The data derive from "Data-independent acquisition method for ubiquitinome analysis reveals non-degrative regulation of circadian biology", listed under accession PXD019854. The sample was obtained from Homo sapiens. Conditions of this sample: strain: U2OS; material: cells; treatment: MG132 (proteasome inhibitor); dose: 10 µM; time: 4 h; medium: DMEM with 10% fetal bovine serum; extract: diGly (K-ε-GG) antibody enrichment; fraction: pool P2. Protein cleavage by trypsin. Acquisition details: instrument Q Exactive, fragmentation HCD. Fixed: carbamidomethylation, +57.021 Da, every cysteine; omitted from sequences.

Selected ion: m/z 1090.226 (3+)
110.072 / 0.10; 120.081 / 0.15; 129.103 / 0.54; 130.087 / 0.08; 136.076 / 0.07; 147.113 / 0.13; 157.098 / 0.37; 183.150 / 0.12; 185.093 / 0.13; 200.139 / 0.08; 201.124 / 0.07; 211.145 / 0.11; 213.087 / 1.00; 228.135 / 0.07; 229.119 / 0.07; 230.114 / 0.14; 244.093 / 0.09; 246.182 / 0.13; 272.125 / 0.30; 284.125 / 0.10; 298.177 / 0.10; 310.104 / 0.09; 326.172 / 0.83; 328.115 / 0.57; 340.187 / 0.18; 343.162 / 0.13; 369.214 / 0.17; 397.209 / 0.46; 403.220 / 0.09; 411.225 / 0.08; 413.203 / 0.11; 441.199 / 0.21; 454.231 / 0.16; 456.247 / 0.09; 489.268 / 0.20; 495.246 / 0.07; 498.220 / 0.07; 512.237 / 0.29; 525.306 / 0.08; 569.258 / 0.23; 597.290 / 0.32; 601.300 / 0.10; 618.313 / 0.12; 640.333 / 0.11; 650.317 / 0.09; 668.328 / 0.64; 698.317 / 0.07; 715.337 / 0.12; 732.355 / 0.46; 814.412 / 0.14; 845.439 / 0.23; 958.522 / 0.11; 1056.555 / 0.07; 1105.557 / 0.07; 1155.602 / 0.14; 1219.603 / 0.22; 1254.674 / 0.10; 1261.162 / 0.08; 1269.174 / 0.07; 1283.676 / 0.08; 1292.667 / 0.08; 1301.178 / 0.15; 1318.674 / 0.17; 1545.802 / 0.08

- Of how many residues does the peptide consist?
  Peptide length = 28 residues.

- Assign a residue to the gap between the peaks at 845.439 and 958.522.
  Gap 113.083: leucine or isoleucine (L/I), residue mass 113.084.

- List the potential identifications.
  GVDPDLAPLENFNVK(gg)NIVNM(ox)LINENEVK
Match probability: 99%

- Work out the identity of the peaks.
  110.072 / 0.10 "unknown"; 120.081 / 0.15 "imm F"; 129.103 / 0.54 "a2"; 130.087 / 0.08 "y1-NH3"; 136.076 / 0.07 "unknown"; 147.113 / 0.13 "y1"; 157.098 / 0.37 "b2"; 183.150 / 0.12 "internal PL-CO"; 185.093 / 0.13 "internal DP-CO"; 200.139 / 0.08 "internal NI-CO"; 201.124 / 0.07 "internal DL-CO"; 211.145 / 0.11 "internal PL"; 213.087 / 1.00 "internal DP"; 228.135 / 0.07 "internal NI"; 229.119 / 0.07 "internal DL"; 230.114 / 0.14 "unknown"; 244.093 / 0.09 "internal EN"; 246.182 / 0.13 "y2"; 272.125 / 0.30 "b3"; 284.125 / 0.10 "unknown"; 298.177 / 0.10 "unknown"; 310.104 / 0.09 "unknown"; 326.172 / 0.83 "internal PDL"; 328.115 / 0.57 "internal DPD"; 340.187 / 0.18 "internal PLE"; 343.162 / 0.13 "internal NEV"; 369.214 / 0.17 "unknown"; 397.209 / 0.46 "internal PDLA"; 403.220 / 0.09 "unknown"; 411.225 / 0.08 "internal APLE"; 413.203 / 0.11 "unknown"; 441.199 / 0.21 "internal DPDL"; 454.231 / 0.16 "internal PLEN"; 456.247 / 0.09 "unknown"; 489.268 / 0.20 "y4"; 495.246 / 0.07 "unknown"; 498.220 / 0.07 "unknown"; 512.237 / 0.29 "unknown"; 525.306 / 0.08 "unknown"; 569.258 / 0.23 "unknown"; 597.290 / 0.32 "b6"; 601.300 / 0.10 "y10-H2O²⁺"; 618.313 / 0.12 "y5"; 640.333 / 0.11 "a7"; 650.317 / 0.09 "b7-H2O"; 668.328 / 0.64 "b7"; 698.317 / 0.07 "unknown"; 715.337 / 0.12 "unknown"; 732.355 / 0.46 "y6"; 814.412 / 0.14 "unknown"; 845.439 / 0.23 "y7"; 958.522 / 0.11 "y8"; 1056.555 / 0.07 "unknown"; 1105.557 / 0.07 "y9"; 1155.602 / 0.14 "y10-CH4SO"; 1219.603 / 0.22 "y10"; 1254.674 / 0.10 "y11-CH4SO"; 1261.162 / 0.08 "unknown"; 1269.174 / 0.07 "y21-CH4SO²⁺"; 1283.676 / 0.08 "unknown"; 1292.667 / 0.08 "y21-NH3²⁺"; 1301.178 / 0.15 "y21²⁺"; 1318.674 / 0.17 "y11"; 1545.802 / 0.08 "y13"

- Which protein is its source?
  Disheveled-associated activator of morphogenesis 2 (DAAM2, Q86T65), residues 415 to 442.

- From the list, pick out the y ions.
  y1, y2, y4, y5, y6, y7, y8, y9, y10, y11, y13 and y21.